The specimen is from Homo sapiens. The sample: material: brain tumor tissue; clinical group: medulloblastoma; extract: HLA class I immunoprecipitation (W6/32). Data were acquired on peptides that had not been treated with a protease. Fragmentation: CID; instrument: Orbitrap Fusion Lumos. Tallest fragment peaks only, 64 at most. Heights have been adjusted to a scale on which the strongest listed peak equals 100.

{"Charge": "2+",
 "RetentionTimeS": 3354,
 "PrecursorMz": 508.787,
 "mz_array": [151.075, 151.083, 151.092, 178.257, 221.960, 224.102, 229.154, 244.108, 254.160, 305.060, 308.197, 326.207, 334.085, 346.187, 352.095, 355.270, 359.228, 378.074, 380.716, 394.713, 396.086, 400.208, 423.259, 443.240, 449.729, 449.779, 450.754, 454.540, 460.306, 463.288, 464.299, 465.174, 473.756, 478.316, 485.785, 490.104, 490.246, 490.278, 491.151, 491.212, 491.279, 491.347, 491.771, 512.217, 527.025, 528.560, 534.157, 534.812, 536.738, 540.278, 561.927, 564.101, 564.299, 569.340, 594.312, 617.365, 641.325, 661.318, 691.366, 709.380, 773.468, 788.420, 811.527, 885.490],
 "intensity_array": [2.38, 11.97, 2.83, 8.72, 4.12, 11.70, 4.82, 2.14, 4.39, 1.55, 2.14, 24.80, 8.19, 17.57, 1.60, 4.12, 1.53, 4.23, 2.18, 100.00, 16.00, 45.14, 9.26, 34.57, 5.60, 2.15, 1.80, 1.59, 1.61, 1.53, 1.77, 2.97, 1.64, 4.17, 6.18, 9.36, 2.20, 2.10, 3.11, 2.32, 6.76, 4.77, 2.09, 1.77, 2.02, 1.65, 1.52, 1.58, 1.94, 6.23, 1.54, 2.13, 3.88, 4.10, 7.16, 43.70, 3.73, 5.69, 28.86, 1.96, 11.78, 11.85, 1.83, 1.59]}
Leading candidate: GWRPPPPPL
Certainty: 99%
PTMs: none
Chemical formula: C50H73N13O10
Theoretical neutral mass: 1015.5603 Da
Share of listed intensity explained: 65%
Backbone bonds with an ion: 6 of 8
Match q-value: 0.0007
Source protein: Peptidyl-prolyl cis-trans isomerase FKBP9 (FKBP9, O95302)
Position in protein: 5-13
Protein's organism: Homo sapiens
Assignments: 229.154: y(2) +PL | 326.207: y(3) +P | 423.259: y(4) +P | 617.365: y(6) +PP | 773.468: y(7) +R | 244.108: b(2) +GW | 400.208: b(3) +R | 594.312: b(5) +PP | 691.366: b(6) +P | 346.187: b(6)²⁺ | 788.420: b(7) +P | 394.713: b(7)²⁺ | 443.240: b(8)²⁺ +P | 308.197: y(3)-H2O | 254.160: int. RP